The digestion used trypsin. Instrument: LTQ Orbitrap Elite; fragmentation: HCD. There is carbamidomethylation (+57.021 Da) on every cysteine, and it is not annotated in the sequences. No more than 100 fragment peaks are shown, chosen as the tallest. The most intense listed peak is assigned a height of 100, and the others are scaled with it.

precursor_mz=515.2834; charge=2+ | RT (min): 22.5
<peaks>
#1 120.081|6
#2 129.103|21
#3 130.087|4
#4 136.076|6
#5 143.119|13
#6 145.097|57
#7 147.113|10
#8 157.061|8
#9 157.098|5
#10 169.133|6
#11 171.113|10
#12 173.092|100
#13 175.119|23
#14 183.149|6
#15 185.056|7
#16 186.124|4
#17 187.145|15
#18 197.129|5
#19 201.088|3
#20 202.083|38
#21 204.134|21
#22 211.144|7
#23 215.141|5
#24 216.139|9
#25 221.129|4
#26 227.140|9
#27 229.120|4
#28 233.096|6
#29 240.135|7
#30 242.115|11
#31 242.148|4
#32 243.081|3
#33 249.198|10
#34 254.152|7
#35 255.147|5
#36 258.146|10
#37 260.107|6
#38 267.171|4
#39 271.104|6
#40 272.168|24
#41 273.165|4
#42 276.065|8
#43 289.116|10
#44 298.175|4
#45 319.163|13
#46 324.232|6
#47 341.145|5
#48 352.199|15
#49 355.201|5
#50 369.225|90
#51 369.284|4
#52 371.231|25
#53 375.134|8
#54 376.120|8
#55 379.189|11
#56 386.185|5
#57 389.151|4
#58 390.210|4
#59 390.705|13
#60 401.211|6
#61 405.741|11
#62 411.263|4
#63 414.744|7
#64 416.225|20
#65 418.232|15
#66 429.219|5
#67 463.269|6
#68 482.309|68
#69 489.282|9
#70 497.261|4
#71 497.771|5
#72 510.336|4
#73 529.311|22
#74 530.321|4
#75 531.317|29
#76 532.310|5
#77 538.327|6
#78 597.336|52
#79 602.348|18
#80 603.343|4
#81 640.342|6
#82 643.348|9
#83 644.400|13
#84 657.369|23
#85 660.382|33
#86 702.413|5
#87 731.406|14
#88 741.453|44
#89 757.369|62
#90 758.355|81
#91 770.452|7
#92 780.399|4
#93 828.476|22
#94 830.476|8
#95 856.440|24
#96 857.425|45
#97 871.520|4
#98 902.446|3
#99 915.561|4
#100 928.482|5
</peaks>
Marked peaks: 147.113 [y1 +K] | 204.134 [y2 +G] | 319.163 [y3 +D] | 418.232 [y4 +V] | 531.317 [y5 +L] | 644.400 [y6 +I] | 741.453 [y7 +P] | 371.231 [y7 2+] | 414.744 [y8 2+ +S] | 202.083 [b2 +SN] | 289.116 [b3 +S] | 129.103 [y1-H2O] | 130.087 [y1-NH3] | 186.124 [y2-H2O] | 405.741 [y8-H2O 2+] | 185.056 [b2-NH3] | 271.104 [b3-H2O]
Best match: SNSPILVDGK (prob. 0.99)
Mods: none | Theoretical neutral mass: 1028.5502 Da | Precursor mass error: +2.0 ppm | Cleavages seen: 8 of 9 | Neutral mass: 1028.552 Da